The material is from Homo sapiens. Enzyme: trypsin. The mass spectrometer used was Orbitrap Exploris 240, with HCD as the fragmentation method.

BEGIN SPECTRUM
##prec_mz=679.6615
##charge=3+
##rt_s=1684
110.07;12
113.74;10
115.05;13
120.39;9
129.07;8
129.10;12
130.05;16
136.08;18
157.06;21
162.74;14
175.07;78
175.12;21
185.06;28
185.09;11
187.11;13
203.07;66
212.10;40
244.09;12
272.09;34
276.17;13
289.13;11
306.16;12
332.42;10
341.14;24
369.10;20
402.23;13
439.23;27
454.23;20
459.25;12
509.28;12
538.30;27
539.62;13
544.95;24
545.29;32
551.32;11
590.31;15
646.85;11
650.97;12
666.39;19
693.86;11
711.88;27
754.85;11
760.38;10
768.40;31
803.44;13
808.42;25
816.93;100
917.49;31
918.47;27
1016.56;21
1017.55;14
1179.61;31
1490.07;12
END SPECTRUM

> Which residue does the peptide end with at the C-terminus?
Arginine, symbol R.

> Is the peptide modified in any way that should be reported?
None to report.

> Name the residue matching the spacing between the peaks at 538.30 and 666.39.
Gap 128.09: lysine (K), residue mass 128.09.

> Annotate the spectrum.
175.12 y1 +R
276.17 y2 +T
439.23 y3 +Y
538.30 y4 +V
666.39 y5 +K
803.44 y6 +H
402.23 y6^2
917.49 y7 +N
459.25 y7^2
1016.56 y8 +V
1179.61 y9 +Y
590.31 y9^2
646.85 y10^2 +L
768.40 y12^2 +NE
816.93 y13^2 +P
203.07 b2 +DS
808.42 y13-NH3^2
185.06 b2-H2O
272.09 b3-H2O
175.07 a2
212.10 PN internal
244.09 NE internal
341.14 PNE internal
454.23 PNEL internal
110.07 immonium H
136.08 immonium Y

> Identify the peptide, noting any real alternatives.
* DSSDPNELYVNHKVYTR, probability 99%

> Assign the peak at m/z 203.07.
m/z 203.07: b2, the first 2 residues (DS), charge 1+.